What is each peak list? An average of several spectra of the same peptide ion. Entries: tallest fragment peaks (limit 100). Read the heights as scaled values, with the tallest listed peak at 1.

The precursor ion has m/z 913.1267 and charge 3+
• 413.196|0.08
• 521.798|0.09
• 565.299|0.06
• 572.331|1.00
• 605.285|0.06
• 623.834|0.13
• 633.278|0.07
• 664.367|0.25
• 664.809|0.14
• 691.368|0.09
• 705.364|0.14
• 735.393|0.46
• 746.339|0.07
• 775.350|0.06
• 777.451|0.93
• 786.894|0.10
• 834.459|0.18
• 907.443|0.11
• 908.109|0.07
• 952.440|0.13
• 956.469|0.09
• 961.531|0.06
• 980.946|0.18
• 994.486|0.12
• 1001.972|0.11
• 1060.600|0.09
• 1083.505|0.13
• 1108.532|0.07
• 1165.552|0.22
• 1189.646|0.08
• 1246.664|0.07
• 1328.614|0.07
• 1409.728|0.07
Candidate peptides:
1) HLLSNVLPSVEGYYGNC[Carbamidomethyl]VYPGGLTK	0.99
Modified residues: carbamidomethylation on C17; Formula: C124H189N31O37S; Residues whose order the peaks leave open: H1-N5, P8-S9, P20-K25
Fragment assignments: 413.196 int PSVE, 521.798 b10-H2O(2+), 565.299 b5, 572.331 y6, 623.834 b12(2+), 633.278 int PSVEGY, 664.367 b6, 664.809 y12(2+), 705.364 b13(2+), 735.393 y7, 746.339 y13(2+), 777.451 b7, 786.894 b14(2+), 834.459 y8, 907.443 prec-NH3(3+), 952.440 b17(2+), 961.531 b9, 980.946 y18(2+), 994.486 y9, 1001.972 b18(2+), 1060.600 b10, 1083.505 b19(2+), 1108.532 y10, 1165.552 y11, 1189.646 b11, 1246.664 b12, 1328.614 y12, 1409.728 b13

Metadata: Source organism: Zea mays. Peptides were fragmented with CID.